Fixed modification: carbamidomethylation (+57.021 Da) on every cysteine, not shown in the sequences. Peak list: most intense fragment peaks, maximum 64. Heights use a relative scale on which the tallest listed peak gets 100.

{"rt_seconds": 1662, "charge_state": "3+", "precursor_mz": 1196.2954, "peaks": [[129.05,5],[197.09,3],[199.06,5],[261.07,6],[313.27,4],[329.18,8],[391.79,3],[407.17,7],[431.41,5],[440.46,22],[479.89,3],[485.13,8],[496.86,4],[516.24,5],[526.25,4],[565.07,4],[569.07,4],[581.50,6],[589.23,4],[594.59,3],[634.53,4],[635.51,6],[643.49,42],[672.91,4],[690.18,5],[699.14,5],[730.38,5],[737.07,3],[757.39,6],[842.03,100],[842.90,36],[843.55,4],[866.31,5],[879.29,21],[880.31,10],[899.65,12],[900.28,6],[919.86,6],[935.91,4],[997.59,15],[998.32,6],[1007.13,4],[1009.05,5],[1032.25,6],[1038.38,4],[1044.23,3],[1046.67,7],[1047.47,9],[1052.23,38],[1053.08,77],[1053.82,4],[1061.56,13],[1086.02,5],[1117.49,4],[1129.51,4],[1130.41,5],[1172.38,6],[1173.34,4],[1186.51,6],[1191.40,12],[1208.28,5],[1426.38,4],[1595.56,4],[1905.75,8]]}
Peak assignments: 329.18 = y_3+ +PGR; 485.13 = y_4+ +R; 391.79 = y_7++ +PAE; 879.29 = y_8+ +P; 496.86 = y_9++ +I; 643.49 = y_12++ +PPV; 842.03 = y_16++; 1061.56 = y_20++; 1208.28 = y_23++ +PPV; 1052.23 = y_29+++; 1172.38 = b_10+; 199.06 = b_2-H2O+; 440.46 = y_8++ or b_8++; 1053.08 = y_20-NH3++ or y_20-H2O++; 1191.40 = b_22-H2O++ or b_22-NH3++; 1173.34 = b_10+ 13C
Top hit: (ac)-SSSEPPPRYEPPVEPVNGIVQPPVIPPAERPGR
Confidence: 0.90
Elemental formula: C161H252N44O49 | Monoisotopic mass: 3585.8580 Da | Precursor error: +1.8 ppm | Matched intensity: 56% | Bonds covered: 10 of 32 | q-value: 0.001 | Neutral mass: 3585.864 Da

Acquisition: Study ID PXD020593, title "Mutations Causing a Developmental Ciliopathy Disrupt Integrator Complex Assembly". The study's record names Drosophila melanogaster and Homo sapiens. Sample conditions: strain: S2. Peptides were generated by digestion with trypsin. Instrument of acquisition: Orbitrap Fusion. Fragment masses are of low resolution, good to about 0.5 m/z.